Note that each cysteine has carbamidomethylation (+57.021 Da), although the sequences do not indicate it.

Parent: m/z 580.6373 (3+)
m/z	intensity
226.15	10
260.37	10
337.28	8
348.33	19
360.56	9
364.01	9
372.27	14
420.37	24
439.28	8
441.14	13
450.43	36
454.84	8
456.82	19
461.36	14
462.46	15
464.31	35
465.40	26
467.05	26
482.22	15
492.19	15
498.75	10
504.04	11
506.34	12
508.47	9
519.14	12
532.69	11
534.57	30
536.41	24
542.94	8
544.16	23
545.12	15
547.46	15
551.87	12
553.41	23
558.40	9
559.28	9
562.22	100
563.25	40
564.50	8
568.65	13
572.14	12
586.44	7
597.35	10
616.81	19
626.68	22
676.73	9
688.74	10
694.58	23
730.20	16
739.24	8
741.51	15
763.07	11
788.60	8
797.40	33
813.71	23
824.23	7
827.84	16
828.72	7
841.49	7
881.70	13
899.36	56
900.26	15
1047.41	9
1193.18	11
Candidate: IPFDILEAFM[+15.9949]TDALK
Assignment confidence: secure, 99%
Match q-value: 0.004
Observed mass: 1738.890 Da
What each peak is:
226.15	10	unassigned
260.37	10	y2+
337.28	8	unassigned
348.33	19	unassigned
360.56	9	unassigned
364.01	9	unassigned
372.27	14	unassigned
420.37	24	unassigned
439.28	8	unassigned
441.14	13	unassigned
450.43	36	b8++
454.84	8	unassigned
456.82	19	y8++
461.36	14	unassigned
462.46	15	unassigned
464.31	35	unassigned
465.40	26	unassigned
467.05	26	unassigned
482.22	15	unassigned
492.19	15	unassigned
498.75	10	unassigned
504.04	11	unassigned
506.34	12	unassigned
508.47	9	unassigned
519.14	12	unassigned
532.69	11	unassigned
534.57	30	unassigned
536.41	24	unassigned
542.94	8	unassigned
544.16	23	unassigned
545.12	15	unassigned
547.46	15	y5+
551.87	12	unassigned
553.41	23	unassigned
558.40	9	unassigned
559.28	9	unassigned
562.22	100	unassigned
563.25	40	unassigned
564.50	8	unassigned
568.65	13	unassigned
572.14	12	unassigned
586.44	7	b5+
597.35	10	b10++
616.81	19	unassigned
626.68	22	unassigned
676.73	9	unassigned
688.74	10	unassigned
694.58	23	y6+
730.20	16	unassigned
739.24	8	unassigned
741.51	15	unassigned
763.07	11	unassigned
788.60	8	b14-H2O++
797.40	33	b14++
813.71	23	unassigned
824.23	7	unassigned
827.84	16	unassigned
828.72	7	unassigned
841.49	7	y7+
881.70	13	unassigned
899.36	56	b8+
900.26	15	b8+ M+1
1047.41	9	unassigned
1193.18	11	unassigned

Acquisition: The study covers Acetobacterium wieringae and Anaerotignum neopropionicum DSM 3847. Conditions of this sample: strain: Acetobacterium wieringae strain JM + Anaerotignum neopropionicum DSM 3847; material: cell pellet; treatment: carbon monoxide with 20 mM acetate; medium: basal medium with 1 mM formate, 0.1 g/L yeast extract, 20 mM acetate, CO/N2/CO2 (50:30:20) headspace; time: day 4; extract: SDS lysate, in-gel trypsin digest; fraction: gel slice 1. The proteins had been digested by trypsin. Instrument: LTQ Orbitrap (fragmentation by CID). Fragment masses are of low resolution, good to about 0.5 m/z.